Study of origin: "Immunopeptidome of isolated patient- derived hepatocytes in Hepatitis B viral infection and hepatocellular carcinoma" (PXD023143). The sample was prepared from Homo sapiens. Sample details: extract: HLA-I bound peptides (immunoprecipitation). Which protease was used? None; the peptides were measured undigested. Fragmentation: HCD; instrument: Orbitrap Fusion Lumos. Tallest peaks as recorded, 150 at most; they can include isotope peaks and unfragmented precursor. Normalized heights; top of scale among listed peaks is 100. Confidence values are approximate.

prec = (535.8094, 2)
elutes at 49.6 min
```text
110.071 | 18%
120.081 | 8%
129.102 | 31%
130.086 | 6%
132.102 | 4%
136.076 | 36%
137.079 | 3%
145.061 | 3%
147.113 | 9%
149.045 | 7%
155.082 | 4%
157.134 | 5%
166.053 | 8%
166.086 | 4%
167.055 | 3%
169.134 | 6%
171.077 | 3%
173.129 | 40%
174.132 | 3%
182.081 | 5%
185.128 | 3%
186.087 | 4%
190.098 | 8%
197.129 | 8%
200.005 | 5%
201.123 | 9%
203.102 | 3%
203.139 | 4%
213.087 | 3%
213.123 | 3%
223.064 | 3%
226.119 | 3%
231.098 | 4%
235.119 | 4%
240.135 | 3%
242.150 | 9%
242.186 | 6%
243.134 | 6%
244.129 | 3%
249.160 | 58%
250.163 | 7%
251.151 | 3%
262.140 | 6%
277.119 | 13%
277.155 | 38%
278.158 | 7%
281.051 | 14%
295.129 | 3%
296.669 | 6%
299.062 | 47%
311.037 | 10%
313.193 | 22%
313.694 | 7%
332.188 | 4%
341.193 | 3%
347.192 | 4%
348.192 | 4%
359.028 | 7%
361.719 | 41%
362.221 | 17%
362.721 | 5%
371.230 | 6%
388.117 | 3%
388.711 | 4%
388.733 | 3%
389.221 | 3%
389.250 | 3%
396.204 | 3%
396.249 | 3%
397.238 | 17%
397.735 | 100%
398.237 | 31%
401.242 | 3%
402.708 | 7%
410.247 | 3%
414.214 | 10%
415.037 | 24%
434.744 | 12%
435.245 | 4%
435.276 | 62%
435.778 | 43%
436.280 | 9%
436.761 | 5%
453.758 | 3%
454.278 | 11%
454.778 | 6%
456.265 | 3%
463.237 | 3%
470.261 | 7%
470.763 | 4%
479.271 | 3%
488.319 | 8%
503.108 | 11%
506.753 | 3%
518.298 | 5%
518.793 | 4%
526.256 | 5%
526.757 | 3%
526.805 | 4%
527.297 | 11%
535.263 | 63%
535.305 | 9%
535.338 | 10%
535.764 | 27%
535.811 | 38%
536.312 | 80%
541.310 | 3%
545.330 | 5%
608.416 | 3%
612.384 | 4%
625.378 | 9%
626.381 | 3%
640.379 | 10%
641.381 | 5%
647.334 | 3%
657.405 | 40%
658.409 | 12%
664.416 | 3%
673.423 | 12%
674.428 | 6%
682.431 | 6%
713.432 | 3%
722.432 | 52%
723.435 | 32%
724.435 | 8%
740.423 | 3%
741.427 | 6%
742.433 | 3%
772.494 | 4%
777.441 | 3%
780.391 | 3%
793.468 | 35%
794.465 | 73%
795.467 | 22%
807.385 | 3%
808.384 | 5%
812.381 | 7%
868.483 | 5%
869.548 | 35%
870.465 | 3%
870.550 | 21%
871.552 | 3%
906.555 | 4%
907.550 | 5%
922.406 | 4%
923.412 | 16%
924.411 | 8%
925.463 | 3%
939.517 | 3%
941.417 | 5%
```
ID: YLHGRLQAL
Certainty: 99%
Elemental formula: C49H79N15O12
Calculated monoisotopic mass: 1069.6033 Da
Share of listed intensity explained: 33%
Bonds covered: 6 of 8
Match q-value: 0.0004
Observed mass: 1069.604 Da
Identified fragments: 132.10 (y_1), 203.14 (y_2), 657.41 (y_6), 794.47 (y_7), 397.74 (y_7++), 907.55 (y_8), 454.28 (y_8++), 277.16 (b_2), 414.21 (b_3), 740.42 (b_6), 868.48 (b_7), 434.74 (b_7++), 939.52 (b_8), 470.26 (b_8++), 185.13 (y_2-H2O), 640.38 (y_6-NH3), 777.44 (y_7-NH3), 389.22 (y_7-NH3++), 396.20 (b_3-H2O), 249.16 (a_2), 526.81 (prec-H2O++), 527.30 (prec-NH3++), 535.81 (prec++), 110.07 (immonium H), 136.08 (immonium Y), 137.08 (immonium Y M+1), 250.16 (a_2 M+1), 278.16 (b_2 M+1), 398.24 (y_7++ M+1), 435.25 (b_7++ M+1), 454.78 (y_8++ M+1), 470.76 (b_8++ M+1), 641.38 (y_6-NH3 M+1), 658.41 (y_6 M+1), 795.47 (y_7 M+1)